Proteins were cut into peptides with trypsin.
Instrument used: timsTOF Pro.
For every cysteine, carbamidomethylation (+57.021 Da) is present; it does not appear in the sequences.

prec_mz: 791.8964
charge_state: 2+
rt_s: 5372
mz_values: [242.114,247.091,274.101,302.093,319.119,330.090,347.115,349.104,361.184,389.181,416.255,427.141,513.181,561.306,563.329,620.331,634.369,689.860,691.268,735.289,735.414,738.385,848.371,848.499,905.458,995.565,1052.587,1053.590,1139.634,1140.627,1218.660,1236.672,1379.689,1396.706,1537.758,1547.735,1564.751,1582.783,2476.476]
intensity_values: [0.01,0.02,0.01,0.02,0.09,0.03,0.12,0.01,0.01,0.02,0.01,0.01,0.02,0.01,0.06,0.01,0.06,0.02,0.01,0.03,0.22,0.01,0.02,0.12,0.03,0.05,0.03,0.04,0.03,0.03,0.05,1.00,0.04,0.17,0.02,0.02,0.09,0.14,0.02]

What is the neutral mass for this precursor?
With 1.00728 as the proton mass, (m/z − 1.00728) × 2 = 1581.778 Da.

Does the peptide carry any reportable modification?
None to report.

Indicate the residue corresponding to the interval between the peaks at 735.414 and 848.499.
Observed difference: 113.085. Matching residue: leucine or isoleucine (L/I). Residue mass: 113.084.

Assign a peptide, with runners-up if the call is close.
#1 WCPSGFLTAFQLR | almost certain

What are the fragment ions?
y4 = 563.329; y5 = 634.369; y6 = 735.414; y7 = 848.499; y8 = 995.565; y9 = 1052.587; y11 = 1236.672; y12 = 1396.706; b2 = 347.115; b6 = 735.289; b7 = 848.371; y10-H2O++ = 561.306; y11-H2O = 1218.660; y12-NH3 = 1379.689; a2 = 319.119; prec = 1582.783; int. PSG = 242.114; int. PSGF = 389.181